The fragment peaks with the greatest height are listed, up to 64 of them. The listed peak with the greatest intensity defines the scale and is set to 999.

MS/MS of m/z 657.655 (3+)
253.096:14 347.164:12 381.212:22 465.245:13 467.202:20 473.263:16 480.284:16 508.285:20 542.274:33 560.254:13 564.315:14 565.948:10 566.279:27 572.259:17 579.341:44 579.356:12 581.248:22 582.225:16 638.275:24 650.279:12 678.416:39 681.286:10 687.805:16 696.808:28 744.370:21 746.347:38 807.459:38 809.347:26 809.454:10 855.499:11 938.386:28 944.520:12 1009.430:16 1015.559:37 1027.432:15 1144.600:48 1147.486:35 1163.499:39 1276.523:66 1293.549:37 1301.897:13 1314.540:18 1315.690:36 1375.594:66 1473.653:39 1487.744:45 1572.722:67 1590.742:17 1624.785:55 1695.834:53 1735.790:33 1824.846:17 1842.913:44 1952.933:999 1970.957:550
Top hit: QFAHDLDEAHEVVVYAK (99%)
Matched intensity: 56% | Backbone bonds with an ion: 13 of 16 | Taxon: Akkermansia muciniphila | Neutral mass: 1969.943 Da | Order taken from the database: D5-D7, Y15-A16
Peak assignments:
y3	381.212
y4	480.284
y5	579.356
y6	678.416
y7	807.459
y8	944.520
y9	1015.559
y9++	508.285
y10	1144.600
y13	1487.744
y13++	744.370
y14	1624.785
y14+++	542.274
y15	1695.834
y15+++	565.948
y16	1842.913
b9	1027.432
b11	1293.549
b12++	696.808
b13++	746.347
b14	1590.742
b16	1824.846
b4-NH3	467.202
b5-H2O	581.248
b5-NH3	582.225
b7-H2O	809.347
b8-H2O	938.386
b9-H2O	1009.430
b10-NH3	1147.486
b11-NH3	1276.523
b11-H2O++	638.275
b12-NH3	1375.594
b12-H2O++	687.805
b13-H2O	1473.653
b14-H2O	1572.722
b15-H2O	1735.790
p	1970.957
internal-HEVV	465.245

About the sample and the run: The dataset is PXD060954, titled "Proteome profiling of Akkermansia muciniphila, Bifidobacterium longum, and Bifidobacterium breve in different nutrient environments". The sample derives from Akkermansia muciniphila ATCC BAA-835. Sample conditions: strain: ATCC BAA-835; treatment: monoculture; medium: BHI base medium; material: cell pellet; time: 24 h. Protease used: trypsin. MS used: timsTOF Pro.